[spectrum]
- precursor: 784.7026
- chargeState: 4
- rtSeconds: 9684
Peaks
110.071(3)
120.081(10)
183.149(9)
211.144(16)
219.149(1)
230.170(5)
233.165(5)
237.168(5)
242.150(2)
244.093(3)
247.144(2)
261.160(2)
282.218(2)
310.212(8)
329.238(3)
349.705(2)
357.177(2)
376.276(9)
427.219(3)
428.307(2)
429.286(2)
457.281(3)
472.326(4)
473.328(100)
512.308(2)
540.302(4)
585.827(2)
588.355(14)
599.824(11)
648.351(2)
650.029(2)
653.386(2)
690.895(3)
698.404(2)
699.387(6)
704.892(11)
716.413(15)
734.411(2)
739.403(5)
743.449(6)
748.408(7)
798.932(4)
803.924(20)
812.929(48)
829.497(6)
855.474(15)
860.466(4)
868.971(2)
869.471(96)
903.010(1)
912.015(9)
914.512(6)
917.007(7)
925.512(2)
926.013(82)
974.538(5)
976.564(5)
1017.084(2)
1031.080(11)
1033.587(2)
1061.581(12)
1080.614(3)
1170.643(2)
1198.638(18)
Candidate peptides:
- [+229.1629]-VVSLDGNFHPLSELIPLVFIQDPK[+229.1629] (99%)
Modifications: a TMT 6/10/11-plex tag on the N-terminus and a TMT 6/10/11-plex tag on K24; Formula: C142[13C]8H237N31[15N]2O39; Precursor mass error: +0.9 ppm; Cleavages seen: 20 of 23; Protein's organism: Felis catus
Fragment annotation: 376.28 -> y1 | 473.33 -> y2 | 237.17 -> y2(2+) | 588.36 -> y3 | 716.41 -> y4 | 829.50 -> y5 | 976.56 -> y6 | 329.24 -> b1 | 428.31 -> b2 | 743.45 -> b5 | 914.51 -> b7 | 1061.58 -> b8 | 1198.64 -> b9 | 599.82 -> b9(2+) | 648.35 -> b10(2+) | 704.89 -> b11(2+) | 748.41 -> b12(2+) | 812.93 -> b13(2+) | 869.47 -> b14(2+) | 926.01 -> b15(2+) | 974.54 -> b16(2+) | 1031.08 -> b17(2+) | 1080.61 -> b18(2+) | 698.40 -> y4-H2O | 699.39 -> y4-NH3 | 349.71 -> y4-H2O(2+) | 739.40 -> b12-H2O(2+) | 803.92 -> b13-H2O(2+) | 860.47 -> b14-H2O(2+) | 917.01 -> b15-H2O(2+) | 1033.59 -> a8 | 1170.64 -> a9 | 183.15 -> int. PL-CO | 211.14 -> int. PL | 219.15 -> int. VF-CO | 233.17 -> int. FI-CO | 242.15 -> int. IQ | 244.09 -> int. QD | 247.14 -> int. VF | 261.16 -> int. FI | 310.21 -> int. PLV | 357.18 -> int. IQD | 427.22 -> int. PLSE | 457.28 -> int. PLVF | 540.30 -> int. PLSEL | 653.39 -> int. PLSELI | 110.07 -> imm. H | 120.08 -> imm. F | 230.17 -> tag ion

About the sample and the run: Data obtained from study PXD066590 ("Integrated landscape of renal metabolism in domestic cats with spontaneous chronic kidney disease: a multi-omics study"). Sample origin: Felis catus. Sample conditions: material: kidney medulla. Proteolysis was carried out with trypsin. The mass spectrometer was Orbitrap Fusion Lumos.